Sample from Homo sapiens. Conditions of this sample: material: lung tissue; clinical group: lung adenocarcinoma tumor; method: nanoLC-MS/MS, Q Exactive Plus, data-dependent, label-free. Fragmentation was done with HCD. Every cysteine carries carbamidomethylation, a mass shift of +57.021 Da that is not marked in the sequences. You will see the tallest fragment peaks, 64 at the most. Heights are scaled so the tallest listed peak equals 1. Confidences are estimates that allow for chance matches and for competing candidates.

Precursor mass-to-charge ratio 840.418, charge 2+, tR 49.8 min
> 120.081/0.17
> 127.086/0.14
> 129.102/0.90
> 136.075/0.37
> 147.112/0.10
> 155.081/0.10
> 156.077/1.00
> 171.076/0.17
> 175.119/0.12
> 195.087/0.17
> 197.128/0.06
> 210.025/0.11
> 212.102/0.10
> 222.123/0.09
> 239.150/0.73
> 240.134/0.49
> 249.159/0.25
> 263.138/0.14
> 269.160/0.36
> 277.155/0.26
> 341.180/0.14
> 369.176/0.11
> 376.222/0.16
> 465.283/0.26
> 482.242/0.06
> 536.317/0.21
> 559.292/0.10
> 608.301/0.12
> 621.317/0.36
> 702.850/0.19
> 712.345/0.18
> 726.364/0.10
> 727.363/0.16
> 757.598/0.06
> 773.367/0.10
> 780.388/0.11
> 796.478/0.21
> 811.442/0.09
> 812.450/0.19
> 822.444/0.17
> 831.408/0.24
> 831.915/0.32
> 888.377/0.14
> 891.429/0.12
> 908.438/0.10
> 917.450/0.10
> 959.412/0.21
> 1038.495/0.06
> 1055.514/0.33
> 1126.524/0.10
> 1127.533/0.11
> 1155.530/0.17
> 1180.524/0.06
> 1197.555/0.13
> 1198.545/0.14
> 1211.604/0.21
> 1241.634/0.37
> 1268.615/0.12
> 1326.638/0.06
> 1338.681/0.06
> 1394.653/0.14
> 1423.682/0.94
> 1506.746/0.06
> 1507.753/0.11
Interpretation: QKPDGVFQEDAPVIH, probability 0.99
Molecular formula: C75H114N20O24; Bonds covered: 10 of 14; Source protein: Complement C3 (C3, P01024); Protein positions: 1112-1126; Species: Homo sapiens; Precursor neutral mass: 1678.821 Da
Explained peaks: 156.077 = y1, 1423.682 = y13, 239.150 = b2-H2O, 240.134 = b2-NH3, 269.160 = y2, 1055.514 = y9, 831.915 = p-NH3^2, 465.283 = y4, 1211.604 = y11, 536.317 = y5, 712.345 = y13^2, 120.081 = imm(F), 341.180 = KPD internal, 1394.653 = b13-NH3, 1198.545 = b11-NH3, 1197.555 = b11-H2O, 608.301 = b6-NH3, 1507.753 = b14-NH3, 780.388 = y7, 369.176 = PDGV internal, 1127.533 = b10-H2O+i, 908.438 = y8, 1126.524 = b10-H2O, 197.128 = PV internal, 1506.746 = b14-H2O, 1326.638 = y12, 1038.495 = y9-NH3